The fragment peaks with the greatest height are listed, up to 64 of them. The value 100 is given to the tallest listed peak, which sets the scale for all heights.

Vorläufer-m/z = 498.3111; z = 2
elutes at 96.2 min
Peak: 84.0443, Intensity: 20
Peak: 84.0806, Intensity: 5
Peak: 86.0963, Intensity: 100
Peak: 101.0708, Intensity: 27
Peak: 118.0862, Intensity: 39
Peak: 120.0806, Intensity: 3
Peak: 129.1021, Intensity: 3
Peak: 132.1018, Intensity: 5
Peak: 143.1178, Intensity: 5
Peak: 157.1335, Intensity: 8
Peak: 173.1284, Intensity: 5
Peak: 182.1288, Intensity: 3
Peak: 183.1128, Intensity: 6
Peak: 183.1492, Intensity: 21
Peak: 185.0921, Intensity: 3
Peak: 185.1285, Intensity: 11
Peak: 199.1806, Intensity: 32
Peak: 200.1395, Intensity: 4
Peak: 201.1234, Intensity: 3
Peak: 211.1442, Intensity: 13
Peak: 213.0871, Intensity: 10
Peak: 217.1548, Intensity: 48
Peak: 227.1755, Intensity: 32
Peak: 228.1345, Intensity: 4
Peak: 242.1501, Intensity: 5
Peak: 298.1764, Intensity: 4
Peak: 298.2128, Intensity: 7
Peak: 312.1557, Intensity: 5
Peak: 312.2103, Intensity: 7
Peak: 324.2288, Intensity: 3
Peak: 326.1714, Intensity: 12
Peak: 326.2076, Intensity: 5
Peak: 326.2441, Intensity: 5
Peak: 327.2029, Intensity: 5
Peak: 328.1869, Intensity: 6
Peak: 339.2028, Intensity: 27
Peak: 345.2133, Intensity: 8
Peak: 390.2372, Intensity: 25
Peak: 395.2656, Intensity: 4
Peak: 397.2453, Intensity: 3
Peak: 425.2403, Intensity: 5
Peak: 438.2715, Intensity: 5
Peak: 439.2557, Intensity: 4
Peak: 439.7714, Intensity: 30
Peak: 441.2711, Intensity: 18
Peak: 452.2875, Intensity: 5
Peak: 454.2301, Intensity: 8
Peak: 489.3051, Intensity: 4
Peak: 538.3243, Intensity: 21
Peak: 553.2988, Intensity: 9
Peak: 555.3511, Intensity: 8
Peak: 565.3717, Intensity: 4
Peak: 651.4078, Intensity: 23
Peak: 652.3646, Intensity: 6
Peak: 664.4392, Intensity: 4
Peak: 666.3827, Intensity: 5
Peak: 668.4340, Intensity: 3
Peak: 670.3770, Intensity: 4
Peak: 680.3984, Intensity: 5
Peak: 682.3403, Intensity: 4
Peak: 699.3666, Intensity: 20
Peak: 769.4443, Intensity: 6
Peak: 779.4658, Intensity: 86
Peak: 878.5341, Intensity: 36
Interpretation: ILVDPIQVV
Estimated confidence: 99%
Precursor error: +1.4 ppm; Intensity explained: 76%; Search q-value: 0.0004; Protein match: Diacylglycerol O-acyltransferase 1 (DGAT1, O75907); Location: 113-121; Species: Homo sapiens; Residues the ladder does not order: none
Fragment assignments: 118.0862 = y1, 217.1548 = y2, 345.2133 = y3, 555.3511 = y5, 670.3770 = y6, 769.4443 = y7, 227.1755 = b2, 326.2441 = b3, 441.2711 = b4, 538.3243 = b5, 651.4078 = b6, 779.4658 = b7, 878.5341 = b8, 327.2029 = y3-18, 328.1869 = y3-17, 652.3646 = y6-18, 199.1806 = a2, 489.3051 = parent-18^2+, 183.1492 = internal-PI-28, 185.0921 = internal-DP-28, 200.1395 = internal-QV-28, 211.1442 = internal-PI, 213.0871 = internal-DP, 228.1345 = internal-QV, 242.1501 = internal-IQ, 312.1557 = internal-VDP, 326.1714 = internal-DPI, 339.2028 = internal-PIQ, 425.2403 = internal-LVDP, 438.2715 = internal-PIQV, 454.2301 = internal-DPIQ, 84.0443 = immonium Q-17, 86.0963 = immonium L/I, 101.0708 = immonium Q

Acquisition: Species: Homo sapiens. The workflow contained no protease digestion step. Note that the data were acquired on Orbitrap Fusion with HCD fragmentation.